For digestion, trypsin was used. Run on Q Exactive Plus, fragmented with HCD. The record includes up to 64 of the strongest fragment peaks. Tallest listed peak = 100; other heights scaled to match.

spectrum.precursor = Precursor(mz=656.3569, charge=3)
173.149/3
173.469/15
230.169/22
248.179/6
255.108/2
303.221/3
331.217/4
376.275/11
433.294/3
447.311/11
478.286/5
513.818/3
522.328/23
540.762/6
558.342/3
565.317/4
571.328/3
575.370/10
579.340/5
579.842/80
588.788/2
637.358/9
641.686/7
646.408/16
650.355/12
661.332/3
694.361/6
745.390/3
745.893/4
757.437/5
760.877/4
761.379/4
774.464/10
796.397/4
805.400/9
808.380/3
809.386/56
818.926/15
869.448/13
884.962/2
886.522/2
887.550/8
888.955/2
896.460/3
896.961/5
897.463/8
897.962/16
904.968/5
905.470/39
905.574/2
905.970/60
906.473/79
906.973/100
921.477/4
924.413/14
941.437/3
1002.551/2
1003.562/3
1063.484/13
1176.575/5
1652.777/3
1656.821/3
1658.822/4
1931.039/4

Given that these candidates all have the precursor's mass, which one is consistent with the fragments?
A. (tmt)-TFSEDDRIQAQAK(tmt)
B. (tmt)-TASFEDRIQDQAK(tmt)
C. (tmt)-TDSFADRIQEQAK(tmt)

Result: A, (tmt)-TFSEDDRIQAQAK(tmt). Matches (b and y ions) = 21 for A, 7 for B and 7 for C.

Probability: 99%
Fragment ions: 376.28 [y1]; 447.31 [y2]; 575.37 [y3]; 646.41 [y4]; 774.46 [y5]; 887.55 [y6]; 522.33 [y7 2+]; 579.84 [y8 2+]; 637.36 [y9 2+]; 745.39 [y11 2+]; 818.93 [y12 2+]; 331.22 [b1]; 478.29 [b2]; 565.32 [b3]; 694.36 [b4]; 809.39 [b5]; 924.41 [b6]; 540.76 [b7 2+]; 661.33 [b9 2+]; 760.88 [b11 2+]; 796.40 [b12 2+]; 558.34 [y3-NH3]; 757.44 [y5-NH3]; 513.82 [y7-NH3 2+]; 571.33 [y8-NH3 2+]; 1063.48 [b7-NH3]; 1176.58 [b8-NH3]; 588.79 [b8-NH3 2+]; 303.22 [a1]; 650.36 [parent-H2O 3+]; 230.17 [whole tag]; 745.89 [y11 2+ isotope]; 761.38 [b11 2+ isotope]